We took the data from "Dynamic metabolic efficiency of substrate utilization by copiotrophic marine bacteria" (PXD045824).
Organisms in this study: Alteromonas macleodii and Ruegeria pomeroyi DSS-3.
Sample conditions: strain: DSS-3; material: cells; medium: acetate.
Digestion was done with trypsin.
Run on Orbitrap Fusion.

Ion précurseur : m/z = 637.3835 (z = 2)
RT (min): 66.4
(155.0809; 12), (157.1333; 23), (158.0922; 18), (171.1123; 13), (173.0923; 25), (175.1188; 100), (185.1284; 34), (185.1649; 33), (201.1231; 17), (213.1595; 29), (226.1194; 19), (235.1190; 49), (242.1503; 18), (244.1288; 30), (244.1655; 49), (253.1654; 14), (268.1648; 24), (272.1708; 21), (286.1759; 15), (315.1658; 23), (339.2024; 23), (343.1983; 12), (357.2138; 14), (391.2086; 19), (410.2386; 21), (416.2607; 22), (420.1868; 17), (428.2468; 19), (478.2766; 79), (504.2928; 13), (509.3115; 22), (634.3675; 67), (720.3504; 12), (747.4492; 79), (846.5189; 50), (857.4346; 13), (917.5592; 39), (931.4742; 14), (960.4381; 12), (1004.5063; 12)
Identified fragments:
y2 +PK	244.1655
y4 +PH	478.2766
y6 +GV	634.3675
y7 +I	747.4492
y8 +V	846.5189
y9 +A	917.5592
b2 +LA	185.1284
b3 +T	286.1759
b4 +A	357.2138
b5 +A	428.2468
b3-H2O	268.1648
b4-H2O	339.2024
b5-H2O	410.2386
b6-H2O	509.3115
a2	157.1333
AT-H2O internal	155.0809
AV internal	171.1123
AT internal	173.0923
VI-CO internal	185.1649
VI internal	213.1595
ATA-H2O internal	226.1194
PH internal	235.1190
AAV internal	242.1503
ATA internal	244.1288
ATAA internal	315.1658
TAAV internal	343.1983
GVPH internal	391.2086
First choice: LATAAVIGVPHPK
Match confidence: secure, 99%
Other possibilities: none
Elemental formula: C59H100N16O15
Calculated monoisotopic mass: 1272.7554 Da
Precursor error: -2.3 ppm
Share of listed intensity explained: 75%
Backbone bonds with an ion: 8 of 12
Organism: Ruegeria pomeroyi
Observed mass: 1272.752 Da